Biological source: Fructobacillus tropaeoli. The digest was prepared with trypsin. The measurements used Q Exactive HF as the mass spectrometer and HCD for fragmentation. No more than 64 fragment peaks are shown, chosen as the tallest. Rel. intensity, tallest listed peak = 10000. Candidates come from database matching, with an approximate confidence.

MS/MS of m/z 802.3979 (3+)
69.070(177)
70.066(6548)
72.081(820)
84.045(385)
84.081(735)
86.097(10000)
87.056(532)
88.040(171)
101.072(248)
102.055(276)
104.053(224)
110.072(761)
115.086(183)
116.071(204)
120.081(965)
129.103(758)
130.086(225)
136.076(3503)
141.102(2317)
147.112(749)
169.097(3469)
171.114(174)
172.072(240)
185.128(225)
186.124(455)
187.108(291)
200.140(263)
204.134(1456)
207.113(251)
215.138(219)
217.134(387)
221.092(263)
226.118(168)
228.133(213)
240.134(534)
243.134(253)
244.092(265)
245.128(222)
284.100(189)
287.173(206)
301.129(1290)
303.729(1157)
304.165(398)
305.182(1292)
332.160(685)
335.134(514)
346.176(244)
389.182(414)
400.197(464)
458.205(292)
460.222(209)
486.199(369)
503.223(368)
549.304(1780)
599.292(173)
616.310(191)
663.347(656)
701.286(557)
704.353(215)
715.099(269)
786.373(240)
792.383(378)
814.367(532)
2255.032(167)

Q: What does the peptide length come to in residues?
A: Peptide length = 22 residues.

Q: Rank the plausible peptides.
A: YHVGDELLAPAYGNLENPFTGK
ID confidence: confident
Other possibilities: none found

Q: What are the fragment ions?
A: {"P immonium": 70.07, "V immonium": 72.08, "E-H2O immonium": 84.05, "K-NH3 immonium": 84.08, "L/I immonium": 86.10, "N immonium": 87.06, "D immonium": 88.04, "E immonium": 102.06, "H immonium": 110.07, "F immonium": 120.08, "y1-H2O": 129.10, "y1-NH3": 130.09, "Y immonium": 136.08, "internal-AP-CO": 141.10, "y1": 147.11, "internal-AP": 169.10, "internal-GN": 172.07, "internal-LA": 185.13, "y2-H2O": 186.12, "y2-NH3": 187.11, "internal-NL-CO": 200.14, "y2": 204.13, "internal-EL-CO": 215.14, "internal-PF-CO": 217.13, "internal-YG": 221.09, "internal-NL": 228.13, "internal-APA": 240.13, "internal-EL": 243.13, "internal-EN": 244.09, "internal-PF": 245.13, "y3-H2O": 287.17, "b2": 301.13, "y3": 305.18, "internal-PAY": 332.16, "internal-YGN": 335.13, "internal-PFT": 346.18, "internal-PAYG": 389.18, "b3": 400.20, "internal-NPFT": 460.22, "internal-PAYGN": 503.22, "y5": 549.30, "internal-PAYGNL": 616.31, "y6": 663.35, "b6": 701.29, "y13++": 704.35, "a7": 786.37, "y7": 792.38, "b7": 814.37}

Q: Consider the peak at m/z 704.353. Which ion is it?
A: The ion at m/z 704.353 is y13++, corresponding to the last 13 residues (PAYGNLENPFTGK), charge 2+.